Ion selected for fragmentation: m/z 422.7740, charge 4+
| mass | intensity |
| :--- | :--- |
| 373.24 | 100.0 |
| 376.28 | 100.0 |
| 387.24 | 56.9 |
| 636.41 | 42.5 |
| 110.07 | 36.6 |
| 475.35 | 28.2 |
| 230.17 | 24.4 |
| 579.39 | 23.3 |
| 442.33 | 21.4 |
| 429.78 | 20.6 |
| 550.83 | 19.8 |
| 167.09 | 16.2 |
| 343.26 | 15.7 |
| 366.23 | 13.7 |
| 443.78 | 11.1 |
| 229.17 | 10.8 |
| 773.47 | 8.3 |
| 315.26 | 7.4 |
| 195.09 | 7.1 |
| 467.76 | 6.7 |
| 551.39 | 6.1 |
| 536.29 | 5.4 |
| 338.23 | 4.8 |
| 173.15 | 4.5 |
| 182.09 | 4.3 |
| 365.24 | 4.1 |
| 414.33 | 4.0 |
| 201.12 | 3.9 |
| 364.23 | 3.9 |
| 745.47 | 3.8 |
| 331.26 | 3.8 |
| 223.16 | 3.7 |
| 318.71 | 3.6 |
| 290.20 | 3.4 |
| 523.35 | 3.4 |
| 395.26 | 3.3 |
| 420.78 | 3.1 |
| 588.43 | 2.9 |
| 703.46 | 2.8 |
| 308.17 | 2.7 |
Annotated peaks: imm(H) at 110.07; internal HG-CO at 167.09; internal HG at 195.09; whole tag at 230.17; b3 2+ at 290.20; internal GHI at 308.17; a1 at 315.26; b4 2+ at 318.71; b1 at 343.26; y1 at 376.28; b5 2+ at 387.24; a2 at 414.33; b2 at 442.33; b6 2+ at 443.78; y2 at 475.35; b8 2+ at 550.83; a3 at 551.39; b3 at 579.39; y3 at 588.43; b4 at 636.41; y4 at 703.46; a5 at 745.47; b5 at 773.47
Proposed peptides:
1. (tmt)-LVHGHIVDLVK(tmt), confident, 99%
Formula: C73[13C]8H136N18[15N]2O18; Monoisotopic mass: 1687.0551 Da; Precursor mass error: +7.0 ppm; Matched intensity: 69%; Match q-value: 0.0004; Protein match: CoA-substrate-specific enzyme activase (Dhaf_2933, B8FYN3); Order taken from the database: none

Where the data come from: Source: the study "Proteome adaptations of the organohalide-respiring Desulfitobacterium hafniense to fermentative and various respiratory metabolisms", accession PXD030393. Species sampled: Desulfitobacterium hafniense DCB-2. Conditions of this sample: strain: DCB-2; material: cells; extract: OFF-Gel peptide fraction; fraction: 09. Digestion of the proteins employed trypsin. Instrument = Orbitrap Fusion Lumos; fragmentation = HCD.